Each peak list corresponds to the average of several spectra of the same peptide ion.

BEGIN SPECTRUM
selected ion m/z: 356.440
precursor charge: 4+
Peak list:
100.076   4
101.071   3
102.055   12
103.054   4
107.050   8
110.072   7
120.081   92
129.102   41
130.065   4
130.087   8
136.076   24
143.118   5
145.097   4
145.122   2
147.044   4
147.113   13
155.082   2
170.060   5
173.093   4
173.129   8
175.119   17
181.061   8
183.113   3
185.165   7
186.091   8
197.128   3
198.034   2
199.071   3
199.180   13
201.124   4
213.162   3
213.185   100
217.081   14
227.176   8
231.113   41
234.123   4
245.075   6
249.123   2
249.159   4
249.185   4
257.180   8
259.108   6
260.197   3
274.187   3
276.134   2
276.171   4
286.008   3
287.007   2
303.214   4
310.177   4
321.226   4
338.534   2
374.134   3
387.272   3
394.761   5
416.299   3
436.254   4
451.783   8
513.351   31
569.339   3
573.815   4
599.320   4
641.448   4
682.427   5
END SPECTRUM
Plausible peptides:
1) EFDENFKPLKR (99%)
Modified residues: none
Elemental formula: C65H99N17O19
Taxon: Escherichia coli
Order not fixed by the main ion series: E1-F2, D3-E4
Identified fragments: 102.06 -> a1, 120.08 -> immonium F, 175.12 -> y1, 249.12 -> a2, 257.18 -> y4 2+, 259.11 -> b2-H2O, 303.21 -> y2, 321.23 -> y5 2+, 374.13 -> b3-H2O, 394.76 -> y6 2+, 416.30 -> y3, 451.78 -> y7 2+, 513.35 -> y4, 573.82 -> y9 2+, 641.45 -> y5

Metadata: Organism(s): Escherichia coli. Precursor fragmentation: HCD.